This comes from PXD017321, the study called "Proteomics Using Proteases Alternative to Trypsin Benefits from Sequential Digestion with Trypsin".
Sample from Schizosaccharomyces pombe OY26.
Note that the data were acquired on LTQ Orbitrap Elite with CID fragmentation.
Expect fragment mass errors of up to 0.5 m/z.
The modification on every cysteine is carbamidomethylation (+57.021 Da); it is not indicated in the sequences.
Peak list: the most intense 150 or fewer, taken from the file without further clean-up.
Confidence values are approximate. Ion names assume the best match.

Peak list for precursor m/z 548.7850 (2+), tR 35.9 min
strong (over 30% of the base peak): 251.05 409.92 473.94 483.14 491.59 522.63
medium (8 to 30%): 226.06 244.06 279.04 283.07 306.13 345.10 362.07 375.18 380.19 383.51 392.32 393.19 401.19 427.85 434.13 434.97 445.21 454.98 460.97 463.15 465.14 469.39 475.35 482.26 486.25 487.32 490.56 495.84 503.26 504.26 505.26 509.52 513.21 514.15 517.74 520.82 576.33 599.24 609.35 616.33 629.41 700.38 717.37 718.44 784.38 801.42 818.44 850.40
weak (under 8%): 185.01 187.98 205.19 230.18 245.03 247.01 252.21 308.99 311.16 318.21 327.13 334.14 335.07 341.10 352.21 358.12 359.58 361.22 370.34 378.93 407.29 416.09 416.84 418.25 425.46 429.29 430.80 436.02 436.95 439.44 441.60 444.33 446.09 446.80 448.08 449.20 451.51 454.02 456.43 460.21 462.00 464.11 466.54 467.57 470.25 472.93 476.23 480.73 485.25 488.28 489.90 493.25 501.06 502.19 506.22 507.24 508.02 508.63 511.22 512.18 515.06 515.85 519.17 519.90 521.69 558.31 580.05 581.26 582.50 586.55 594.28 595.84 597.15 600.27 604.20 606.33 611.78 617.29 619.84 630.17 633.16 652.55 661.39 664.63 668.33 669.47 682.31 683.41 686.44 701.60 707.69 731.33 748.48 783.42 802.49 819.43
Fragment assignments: 247.01 y2 +NN | 375.18 y3 +K | 503.26 y4 +K | 616.33 y5 +L | 717.37 y6 +T | 818.44 y7 +T | 409.92 y7²⁺ | 491.59 y8²⁺ +Y | 279.04 b2 +DY | 380.19 b3 +T | 594.28 b5 +TL | 850.40 b7 +KK | 486.25 y4-NH3 | 700.38 y6-NH3 | 801.42 y7-NH3 | 362.07 b3-H2O | 463.15 b4-H2O | 576.33 b5-H2O | 251.05 a2 | 464.11 b4-H2O M+1 | 718.44 y6 M+1 | 802.49 y7-NH3 M+1 | 819.43 y7 M+1
Top hit: DYTTLKKNN 99%
Mods: none
Chemical formula: C47H77N13O17
Calculated monoisotopic mass: 1095.5560 Da
Precursor error: -0.5 ppm
Backbone bonds with an ion: 7 of 8
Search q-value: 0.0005
Observed mass: 1095.555 Da